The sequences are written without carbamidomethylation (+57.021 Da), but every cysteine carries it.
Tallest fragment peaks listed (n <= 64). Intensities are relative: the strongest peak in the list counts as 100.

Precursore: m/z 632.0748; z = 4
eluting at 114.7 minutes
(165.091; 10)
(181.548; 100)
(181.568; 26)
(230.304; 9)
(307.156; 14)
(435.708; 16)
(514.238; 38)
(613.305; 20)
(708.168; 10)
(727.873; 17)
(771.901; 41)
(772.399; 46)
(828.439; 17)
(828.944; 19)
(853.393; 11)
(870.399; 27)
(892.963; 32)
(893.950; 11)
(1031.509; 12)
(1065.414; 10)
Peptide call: RQDNVQELAQQAIHEFQETLK, probability 0.90
Formula: C108H173N33O37 | Monoisotopic mass: 2524.2670 Da | Bonds covered: 6 of 20 | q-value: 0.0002 | Measured neutral mass: 2524.270 Da
Labelled peaks:
(165.091; 10) [?]
(181.548; 100) [?]
(181.568; 26) [?]
(230.304; 9) [?]
(307.156; 14) [b5++]
(435.708; 16) [b7++]
(514.238; 38) [b4]
(613.305; 20) [b5]
(708.168; 10) [?]
(727.873; 17) [y12-NH3++]
(771.901; 41) [y13++]
(772.399; 46) [y13++ M+1]
(828.439; 17) [y14++]
(828.944; 19) [y14++ M+1]
(853.393; 11) [?]
(870.399; 27) [b7]
(892.963; 32) [y15++]
(893.950; 11) [?]
(1031.509; 12) [y8]
(1065.414; 10) [?]

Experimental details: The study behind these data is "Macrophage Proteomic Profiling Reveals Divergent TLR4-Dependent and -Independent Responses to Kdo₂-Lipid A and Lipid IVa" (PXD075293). The sample is from Mus musculus. Sample conditions: strain: immortalized bone-marrow-derived macrophages (iBMDM); material: cells; genotype: wild type; treatment: Pam3CSK4 priming then transfected Kdo2-lipid A (double stimulation); time: 6 h priming then 24 h transfection. Digestion was done with trypsin. Fragmentation was carried out by HCD, with LTQ Orbitrap Elite as the instrument.